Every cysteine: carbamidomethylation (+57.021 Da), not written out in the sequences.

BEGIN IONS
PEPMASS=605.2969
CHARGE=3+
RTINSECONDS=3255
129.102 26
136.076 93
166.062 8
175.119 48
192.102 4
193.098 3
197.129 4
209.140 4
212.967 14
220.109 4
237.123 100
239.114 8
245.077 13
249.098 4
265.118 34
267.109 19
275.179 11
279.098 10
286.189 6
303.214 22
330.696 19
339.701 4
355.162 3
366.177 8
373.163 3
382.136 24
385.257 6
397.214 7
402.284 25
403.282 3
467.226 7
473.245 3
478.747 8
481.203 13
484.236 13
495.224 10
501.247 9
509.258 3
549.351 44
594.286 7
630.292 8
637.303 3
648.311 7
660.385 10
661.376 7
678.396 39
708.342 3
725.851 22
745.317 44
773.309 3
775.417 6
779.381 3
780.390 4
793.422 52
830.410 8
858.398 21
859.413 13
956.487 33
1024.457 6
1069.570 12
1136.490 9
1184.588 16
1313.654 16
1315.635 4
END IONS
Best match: TYVHEDIYDEFVKR - 99%
Elemental formula: C83H120N20O26
Bond coverage: 12 of 13
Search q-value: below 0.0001
Measured neutral mass: 1812.869 Da
Order taken from the database: T1-Y2
Peak labels:
* 136.08 = imm. Y
* 175.12 = y1
* 237.12 = a2
* 239.11 = internal HE-28
* 245.08 = internal ED
* 249.10 = internal HE-18
* 265.12 = b2
* 267.11 = internal HE
* 275.18 = y4^2+
* 279.10 = internal YD
* 286.19 = y2-17
* 303.21 = y2
* 330.70 = y5-18^2+
* 339.70 = y5^2+
* 366.18 = internal VHE
* 373.16 = b6^2+
* 382.14 = internal HED
* 385.26 = y3-17
* 397.21 = y6^2+
* 402.28 = y3
* 478.75 = y7^2+
* 481.20 = internal VHED
* 484.24 = y11^3+
* 495.22 = internal HEDI
* 501.25 = b4
* 549.35 = y4
* 630.29 = b5
* 660.39 = y5-18
* 678.40 = y5
* 725.85 = y11^2+
* 745.32 = b6
* 775.42 = y6-18
* 793.42 = y6
* 830.41 = a7
* 858.40 = b7
* 956.49 = y7
* 1069.57 = y8
* 1136.49 = b9
* 1184.59 = y9

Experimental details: The sample originates from Dreissena polymorpha. Digest: trypsin. Mass spectrometer used: Q Exactive.